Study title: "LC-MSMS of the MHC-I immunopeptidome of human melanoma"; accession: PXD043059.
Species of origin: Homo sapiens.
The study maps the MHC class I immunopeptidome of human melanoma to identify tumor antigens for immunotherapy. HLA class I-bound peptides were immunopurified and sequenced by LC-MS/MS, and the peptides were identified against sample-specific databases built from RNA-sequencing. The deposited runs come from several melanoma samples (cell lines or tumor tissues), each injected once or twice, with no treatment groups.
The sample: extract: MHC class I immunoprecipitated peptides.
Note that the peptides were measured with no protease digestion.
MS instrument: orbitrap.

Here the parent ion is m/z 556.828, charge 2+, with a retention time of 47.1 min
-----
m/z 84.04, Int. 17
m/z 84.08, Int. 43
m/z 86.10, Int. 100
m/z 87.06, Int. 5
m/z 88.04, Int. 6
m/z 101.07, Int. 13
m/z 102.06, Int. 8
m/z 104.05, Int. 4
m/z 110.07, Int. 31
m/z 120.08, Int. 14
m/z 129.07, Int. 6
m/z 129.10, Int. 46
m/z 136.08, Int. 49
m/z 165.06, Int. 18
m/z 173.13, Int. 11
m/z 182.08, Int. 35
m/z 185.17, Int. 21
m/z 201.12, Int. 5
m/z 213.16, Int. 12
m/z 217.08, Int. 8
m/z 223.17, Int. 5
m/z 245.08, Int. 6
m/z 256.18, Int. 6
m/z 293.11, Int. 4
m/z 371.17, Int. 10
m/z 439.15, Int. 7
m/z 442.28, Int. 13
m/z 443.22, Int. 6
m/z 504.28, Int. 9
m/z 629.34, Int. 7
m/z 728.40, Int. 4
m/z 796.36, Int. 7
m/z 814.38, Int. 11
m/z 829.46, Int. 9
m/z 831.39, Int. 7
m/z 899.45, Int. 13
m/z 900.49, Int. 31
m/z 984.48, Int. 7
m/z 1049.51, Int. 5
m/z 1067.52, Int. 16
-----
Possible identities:
1. VLATVKRYY (prob. 99%)
Modified residues: none
Elemental formula: C53H85N13O13
Intensity explained: 51%
Cleavages seen: 5 of 8
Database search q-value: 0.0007
Organism: Homo sapiens
Order not shown by the fragments: V1-L2, K6-Y8
Identified fragments:
mz,ion
182.08,y1
629.34,y4
728.40,y5
829.46,y6
900.49,y7
213.16,b2
185.17,a2
173.13,internal TV-CO
201.12,internal TV
84.08,immonium K-NH3
86.10,immonium L/I
136.08,immonium Y